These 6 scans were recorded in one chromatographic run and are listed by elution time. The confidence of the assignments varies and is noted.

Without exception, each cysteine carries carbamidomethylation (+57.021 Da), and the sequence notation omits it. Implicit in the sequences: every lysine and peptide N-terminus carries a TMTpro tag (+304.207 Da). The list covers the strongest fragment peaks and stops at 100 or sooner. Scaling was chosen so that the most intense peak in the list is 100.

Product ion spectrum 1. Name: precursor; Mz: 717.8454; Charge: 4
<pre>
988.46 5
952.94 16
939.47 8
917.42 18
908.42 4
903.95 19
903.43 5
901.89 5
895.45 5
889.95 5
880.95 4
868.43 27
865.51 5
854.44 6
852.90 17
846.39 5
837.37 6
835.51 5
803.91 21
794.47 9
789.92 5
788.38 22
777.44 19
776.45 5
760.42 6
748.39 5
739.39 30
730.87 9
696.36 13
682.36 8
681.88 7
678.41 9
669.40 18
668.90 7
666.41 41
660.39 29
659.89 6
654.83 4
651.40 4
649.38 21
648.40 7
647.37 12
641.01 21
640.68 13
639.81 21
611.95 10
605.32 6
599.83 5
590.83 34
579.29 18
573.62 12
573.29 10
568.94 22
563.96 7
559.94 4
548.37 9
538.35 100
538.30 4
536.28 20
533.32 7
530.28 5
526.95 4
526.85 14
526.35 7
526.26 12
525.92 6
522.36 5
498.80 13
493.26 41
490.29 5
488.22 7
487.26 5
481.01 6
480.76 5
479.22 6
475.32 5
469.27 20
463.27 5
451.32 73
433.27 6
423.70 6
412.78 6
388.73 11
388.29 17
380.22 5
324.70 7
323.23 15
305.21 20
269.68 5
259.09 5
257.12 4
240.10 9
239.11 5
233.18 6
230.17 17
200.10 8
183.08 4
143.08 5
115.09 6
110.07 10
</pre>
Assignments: y1+ +K 451.32; y2+ +S 538.35; y2++ 269.68; y3+ +Q 666.41; y4+ +Q 794.47; y5+ +A 865.51; b2++ +SK 412.78; b4++ +GD 498.80; b6++ +S(ph)D 639.81; b7++ +I 696.36; b9++ +S(ph)D 837.37; b10++ +E 901.89; y3-H2O+ 648.40; y3-NH3+ 649.38; y3-H2O++ 324.70; y4-H2O+ 776.45; y4-NH3+ 777.44; y4-H2O++ 388.73; b4-NH3++ 490.29; b5-H3PO4++ 533.32; b6-H3PO4++ 590.83; b7-H3PO4++ 647.37; b8-H3PO4++ 730.87; b9-H3PO4++ 788.38; b11-H3PO4++ 917.42; b12-H3PO4++ 952.94; b13-H3PO4++ 988.46; internal-AA-CO 115.09; internal-AA 143.08; internal-AQ 200.10; internal-QQ 257.12; internal-EE 259.09; whole tag 305.21
ID: SKGDS(ph)DIS(ph)DEEAAQQSK with an M+1 precursor
Estimated probability: 0.98
Not ruled out: none
Formula: C94[13C]21H192N24[15N]6O49P2
Measured neutral mass: 2867.352 Da (M+1 peak)

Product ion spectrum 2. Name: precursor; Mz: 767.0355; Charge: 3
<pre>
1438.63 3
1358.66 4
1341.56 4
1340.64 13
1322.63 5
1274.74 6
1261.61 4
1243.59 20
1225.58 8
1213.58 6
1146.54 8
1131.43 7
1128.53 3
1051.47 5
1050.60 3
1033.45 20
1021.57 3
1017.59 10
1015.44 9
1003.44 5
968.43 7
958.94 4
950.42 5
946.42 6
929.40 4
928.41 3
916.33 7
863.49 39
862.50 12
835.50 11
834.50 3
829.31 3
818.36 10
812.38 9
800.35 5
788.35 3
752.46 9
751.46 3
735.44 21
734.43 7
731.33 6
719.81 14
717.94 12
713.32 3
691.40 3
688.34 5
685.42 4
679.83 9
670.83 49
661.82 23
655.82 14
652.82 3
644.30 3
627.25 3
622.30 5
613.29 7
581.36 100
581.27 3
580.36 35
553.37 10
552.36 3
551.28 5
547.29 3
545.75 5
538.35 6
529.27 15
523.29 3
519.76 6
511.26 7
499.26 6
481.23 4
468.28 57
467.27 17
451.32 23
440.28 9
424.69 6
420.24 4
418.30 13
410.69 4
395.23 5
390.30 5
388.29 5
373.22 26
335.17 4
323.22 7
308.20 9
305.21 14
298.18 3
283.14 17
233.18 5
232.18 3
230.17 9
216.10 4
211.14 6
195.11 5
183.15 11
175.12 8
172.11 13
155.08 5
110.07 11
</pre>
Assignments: y1+ +K 451.32; y2+ +S 538.35; y3+ +F 685.42; b1+ +D 420.24; b2+ +M 551.28; b3+ +H 688.34; b4++ +C 424.69; b5++ +L 481.23; b6++ +E 545.75; b7++ +A 581.27; a2+ 523.29; H immonium 110.07; whole tag 305.21
ID: DMHCLEASS(ph)PTFSK with an M+1 precursor
Estimated probability: 0.55
Not ruled out: DMHCLEAS(ph)SPTFSK with an M+1 precursor (0.20); DMHCLEASSPT(ph)FSK with an M+1 precursor (0.10); something else (0.15)
Measured neutral mass: 2298.085 Da (M+1 peak)

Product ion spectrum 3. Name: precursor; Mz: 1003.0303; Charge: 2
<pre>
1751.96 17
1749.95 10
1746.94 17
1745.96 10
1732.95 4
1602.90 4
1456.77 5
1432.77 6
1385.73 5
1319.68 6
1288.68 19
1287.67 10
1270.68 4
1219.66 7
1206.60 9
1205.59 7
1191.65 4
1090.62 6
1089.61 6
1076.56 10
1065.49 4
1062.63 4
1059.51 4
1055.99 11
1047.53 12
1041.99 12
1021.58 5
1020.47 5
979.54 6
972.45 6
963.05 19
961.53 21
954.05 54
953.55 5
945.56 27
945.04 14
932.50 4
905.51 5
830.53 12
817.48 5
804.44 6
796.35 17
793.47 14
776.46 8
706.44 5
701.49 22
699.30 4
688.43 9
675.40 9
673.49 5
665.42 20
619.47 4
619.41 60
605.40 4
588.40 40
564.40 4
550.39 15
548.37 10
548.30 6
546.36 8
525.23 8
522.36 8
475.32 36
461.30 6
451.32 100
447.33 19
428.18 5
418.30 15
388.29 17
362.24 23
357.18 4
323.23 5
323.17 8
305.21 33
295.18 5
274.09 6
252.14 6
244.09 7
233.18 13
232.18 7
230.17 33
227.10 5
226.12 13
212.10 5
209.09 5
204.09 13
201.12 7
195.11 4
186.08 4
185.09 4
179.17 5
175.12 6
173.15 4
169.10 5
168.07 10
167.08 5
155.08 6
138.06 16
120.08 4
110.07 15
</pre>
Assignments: y1+ +K 451.32; y2+ +A 522.36; y3+ +P 619.41; y7+ 1059.51; b1+ +G 362.24; b2+ +I 475.32; b3+ +L 588.40; b4+ +L 701.49; b5+ +E 830.53; b6+ +D 945.56; b8+ +GS 1089.61; y4-H3PO4+ 688.43; y5-H3PO4+ 817.48; y7-H3PO4+ 961.53; y8-H3PO4+ 1076.56; y9-H3PO4+ 1205.59; b10-H3PO4+ 1287.67; a2+ 447.33; a4+ 673.49; prec-H3PO4++ 953.55; whole tag 305.21; prec-H3PO4++ M+1 954.05; b8+ M+1 1090.62; y9-H3PO4+ M+1 1206.60; b10-H3PO4+ M+1 1288.68
ID: GILLEDGSES(ph)PAK with an M+1 precursor
Estimated probability: 0.90
Not ruled out: GILLEDGS(ph)ESPAK with an M+1 precursor (0.10)
Formula: C72[13C]14H145N16[15N]4O31P
Measured neutral mass: 2004.046 Da (M+1 peak)

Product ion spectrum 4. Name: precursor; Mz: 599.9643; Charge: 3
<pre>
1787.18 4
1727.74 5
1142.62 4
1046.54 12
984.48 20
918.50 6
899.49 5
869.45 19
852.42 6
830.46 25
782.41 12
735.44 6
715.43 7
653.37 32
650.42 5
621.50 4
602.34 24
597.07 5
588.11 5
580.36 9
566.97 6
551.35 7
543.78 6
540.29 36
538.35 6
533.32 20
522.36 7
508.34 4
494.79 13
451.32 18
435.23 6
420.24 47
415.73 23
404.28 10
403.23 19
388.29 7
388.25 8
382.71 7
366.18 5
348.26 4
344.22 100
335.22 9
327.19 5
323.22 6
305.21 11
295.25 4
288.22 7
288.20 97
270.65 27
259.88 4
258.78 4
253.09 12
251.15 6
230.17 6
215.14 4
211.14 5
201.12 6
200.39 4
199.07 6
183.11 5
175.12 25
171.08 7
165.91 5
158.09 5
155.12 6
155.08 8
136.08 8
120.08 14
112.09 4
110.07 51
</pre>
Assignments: y1+ +R 175.12; y2+ +L 288.20; y3+ +D 403.23; y4+ +H 540.29; y4++ 270.65; y5+ +L 653.37; y5++ 327.19; y6+ +E 782.41; y7+ +S 869.45; y7++ 435.23; y8+ +D 984.48; b1+ +D 420.24; b2+ +I 533.32; y1-NH3+ 158.09; y6-H2O++ 382.71; y7-NH3+ 852.42; b3-H3PO4+ 602.34; b4-H3PO4+ 715.43; b5-H3PO4+ 830.46; b7-H3PO4+ 1046.54; prec-H3PO4+++ 566.97; internal-LH 251.15; internal-HD 253.09; internal-LHD 366.18; H immonium 110.07; R-NH3 immonium 112.09; whole tag 305.21
ID: DIS(ph)LDSELHDLR with an M+1 precursor
Estimated probability: 0.99
Not ruled out: none
Formula: C67[13C]7H123N18[15N]2O29P
Measured neutral mass: 1796.871 Da (M+1 peak)

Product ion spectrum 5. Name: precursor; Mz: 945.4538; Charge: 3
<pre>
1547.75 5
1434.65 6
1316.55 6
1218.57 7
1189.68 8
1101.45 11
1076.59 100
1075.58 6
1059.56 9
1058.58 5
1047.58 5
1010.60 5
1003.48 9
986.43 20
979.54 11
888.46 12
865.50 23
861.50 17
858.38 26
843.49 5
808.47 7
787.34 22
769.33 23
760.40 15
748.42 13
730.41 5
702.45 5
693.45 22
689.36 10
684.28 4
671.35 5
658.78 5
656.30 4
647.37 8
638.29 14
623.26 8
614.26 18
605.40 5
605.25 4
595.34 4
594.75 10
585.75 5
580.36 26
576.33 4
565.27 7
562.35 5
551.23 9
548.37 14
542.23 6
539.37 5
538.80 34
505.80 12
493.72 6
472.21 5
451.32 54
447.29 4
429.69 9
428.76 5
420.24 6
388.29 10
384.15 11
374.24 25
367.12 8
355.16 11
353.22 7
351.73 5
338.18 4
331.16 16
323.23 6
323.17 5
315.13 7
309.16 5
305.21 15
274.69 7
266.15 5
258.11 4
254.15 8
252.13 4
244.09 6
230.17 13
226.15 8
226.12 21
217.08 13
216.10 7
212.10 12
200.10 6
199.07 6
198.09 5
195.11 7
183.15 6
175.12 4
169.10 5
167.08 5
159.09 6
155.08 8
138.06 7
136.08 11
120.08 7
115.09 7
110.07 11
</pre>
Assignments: y1+ +K 451.32; y2+ +E 580.36; y3+ +L 693.45; y4+ +D 808.47; y5+ +G 865.50; y6+ +N 979.54; y7+ +P 1076.59; y7++ 538.80; y8+ +L 1189.68; y8++ 595.34; b1+ +S(ph) 472.21; b3+ +PS 656.30; b4+ +M 787.34; b5+ +A 858.38; b6+ +Q 986.43; b7+ +D 1101.45; b10+ +SGA 1316.55; y2-H2O+ 562.35; y7-H2O+ 1058.58; y7-NH3+ 1059.56; b3-H2O+ 638.29; b4-H3PO4+ 689.36; b4-H2O+ 769.33; b5-H3PO4+ 760.40; b6-H3PO4+ 888.46; b7-H3PO4+ 1003.48; b10-H3PO4+ 1218.57; b12-H3PO4+ 1434.65; b13-H3PO4+ 1547.75; internal-SGA-H2O 198.09; internal-SE-H2O 199.07; internal-AQ 200.10; internal-PN 212.10; internal-SGA 216.10; internal-SE 217.08; internal-QD 244.09; internal-AQD 315.13; internal-PNGD 384.15; whole tag 305.21
ID: S(ph)PSMAQDSGASELLPNGDLEK
Estimated probability: 0.90
Not ruled out: none
Formula: C104[13C]14H195N26[15N]4O45PS
Measured neutral mass: 2833.340 Da

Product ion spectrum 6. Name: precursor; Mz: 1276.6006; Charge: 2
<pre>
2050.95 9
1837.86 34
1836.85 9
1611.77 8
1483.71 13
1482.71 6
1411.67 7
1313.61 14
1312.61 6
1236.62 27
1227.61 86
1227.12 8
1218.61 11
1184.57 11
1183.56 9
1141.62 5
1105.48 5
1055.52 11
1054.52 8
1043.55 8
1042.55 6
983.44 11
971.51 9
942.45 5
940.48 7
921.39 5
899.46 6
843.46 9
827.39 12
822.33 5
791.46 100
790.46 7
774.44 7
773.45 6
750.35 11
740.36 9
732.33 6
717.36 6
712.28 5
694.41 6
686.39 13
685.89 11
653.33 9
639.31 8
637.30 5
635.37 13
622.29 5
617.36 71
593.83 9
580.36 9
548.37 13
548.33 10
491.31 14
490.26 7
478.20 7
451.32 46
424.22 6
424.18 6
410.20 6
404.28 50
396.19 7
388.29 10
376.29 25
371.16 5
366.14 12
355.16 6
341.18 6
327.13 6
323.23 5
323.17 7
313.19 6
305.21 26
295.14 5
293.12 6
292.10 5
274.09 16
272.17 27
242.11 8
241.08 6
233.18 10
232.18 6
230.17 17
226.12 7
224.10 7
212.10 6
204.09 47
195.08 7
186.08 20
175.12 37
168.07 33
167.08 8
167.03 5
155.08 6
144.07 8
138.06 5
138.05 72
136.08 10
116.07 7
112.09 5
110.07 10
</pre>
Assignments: y1+ +R 175.12; y4+ +SLD 490.26; y5+ +Y 653.33; y6+ +S 740.36; y7+ +S 827.39; y8+ +L 940.48; y9+ +N 1054.52; y10+ +E 1183.56; y11+ +E 1312.61; y12+ +V 1411.67; y13+ +A 1482.71; y16+ +PEQ 1836.85; b1+ +V 404.28; b2+ +S 491.31; b3+ +G 548.33; b4-H3PO4+ 617.36; b6-H3PO4+ 843.46; b7-H3PO4+ 971.51; b8-H3PO4+ 1042.55; b9-H3PO4+ 1141.62; a1+ 376.29; prec-H3PO4++ 1227.12; internal-PEQ 355.16; R-NH3 immonium 112.09; Y immonium 136.08; whole tag 305.21; b8-H3PO4+ M+1 1043.55; y9+ M+1 1055.52; y10+ M+1 1184.57; prec-H3PO4++ M+1 1227.61; y11+ M+1 1313.61; y13+ M+1 1483.71; y16+ M+1 1837.86
ID: VSGS(ph)PEQAVEENLSSYSLDR with an M+1 precursor
Estimated probability: 0.99
Not ruled out: none
Formula: C98[13C]7H169N26[15N]2O43P
Measured neutral mass: 2551.187 Da (M+1 peak)

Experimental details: The analysed material came from Homo sapiens. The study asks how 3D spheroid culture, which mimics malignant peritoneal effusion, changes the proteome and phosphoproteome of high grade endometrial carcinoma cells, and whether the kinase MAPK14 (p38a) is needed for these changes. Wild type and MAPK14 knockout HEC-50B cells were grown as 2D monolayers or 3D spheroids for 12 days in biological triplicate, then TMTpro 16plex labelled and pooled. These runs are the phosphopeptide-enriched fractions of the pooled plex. Peptides were generated by digestion with trypsin. The measurements used Orbitrap Exploris 480 as the mass spectrometer and HCD for fragmentation.